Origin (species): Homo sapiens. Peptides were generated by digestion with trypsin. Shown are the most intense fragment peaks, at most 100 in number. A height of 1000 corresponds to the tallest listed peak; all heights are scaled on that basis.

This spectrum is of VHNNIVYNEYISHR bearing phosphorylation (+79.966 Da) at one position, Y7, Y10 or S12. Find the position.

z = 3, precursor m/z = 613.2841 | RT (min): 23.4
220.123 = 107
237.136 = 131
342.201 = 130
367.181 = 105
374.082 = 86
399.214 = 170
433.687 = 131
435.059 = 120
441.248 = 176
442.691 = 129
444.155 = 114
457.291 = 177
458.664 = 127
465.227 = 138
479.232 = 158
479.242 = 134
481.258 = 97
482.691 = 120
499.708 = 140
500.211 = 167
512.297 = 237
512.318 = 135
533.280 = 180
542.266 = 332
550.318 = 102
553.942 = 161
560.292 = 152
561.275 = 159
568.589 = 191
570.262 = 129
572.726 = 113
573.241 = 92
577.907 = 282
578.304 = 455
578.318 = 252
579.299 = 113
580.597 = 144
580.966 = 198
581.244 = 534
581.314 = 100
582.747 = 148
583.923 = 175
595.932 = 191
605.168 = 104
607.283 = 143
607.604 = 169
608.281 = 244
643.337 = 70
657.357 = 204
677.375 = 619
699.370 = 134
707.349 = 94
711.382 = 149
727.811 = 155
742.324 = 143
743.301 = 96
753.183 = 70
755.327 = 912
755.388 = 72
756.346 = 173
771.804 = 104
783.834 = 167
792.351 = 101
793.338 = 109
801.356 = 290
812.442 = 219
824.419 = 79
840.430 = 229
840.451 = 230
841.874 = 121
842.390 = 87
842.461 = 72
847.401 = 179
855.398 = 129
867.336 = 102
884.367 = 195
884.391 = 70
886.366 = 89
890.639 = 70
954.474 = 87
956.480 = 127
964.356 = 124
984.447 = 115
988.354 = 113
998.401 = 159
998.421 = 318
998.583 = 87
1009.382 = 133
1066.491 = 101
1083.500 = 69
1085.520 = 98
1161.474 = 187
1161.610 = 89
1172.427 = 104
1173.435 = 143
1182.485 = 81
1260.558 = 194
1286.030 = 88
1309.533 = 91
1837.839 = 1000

Looking at y3 at 399.214 and y4 at 512.297, the match is with Y10, not with S12. Putting the modification on Y10 matches b9^2 at 542.266, b7 at 840.430 and y6 at 884.367; putting it on Y7 does not. The site is Y10, that is, VHNNIVYNEY(ph)ISHR.

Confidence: 99%
Labelled peaks: 237.14 b2, 399.21 y3, 433.69 y6-H2O^2, 441.25 internal-NNIV, 442.69 y6^2, 444.16 internal-Y(ph)IS, 465.23 b4, 499.71 y7^2, 500.21 y7^2 isotope, 512.30 y4, 542.27 b9^2, 560.29 b5-H2O, 561.28 b5-NH3, 572.73 y8-NH3^2, 578.30 b5, 581.24 y8^2, 607.28 precursor-H2O^3, 607.60 precursor-NH3^3, 677.38 b6, 755.33 y5, 792.35 y12-H2O^2, 801.36 y12^2, 812.44 a7, 840.43 b7, 867.34 y6-NH3, 884.37 y6, 954.47 b8, 998.40 y7, 1066.49 b9-NH3, 1083.50 b9, 1161.47 y8, 1260.56 y9, 1309.53 b10-NH3, 1837.84 precursor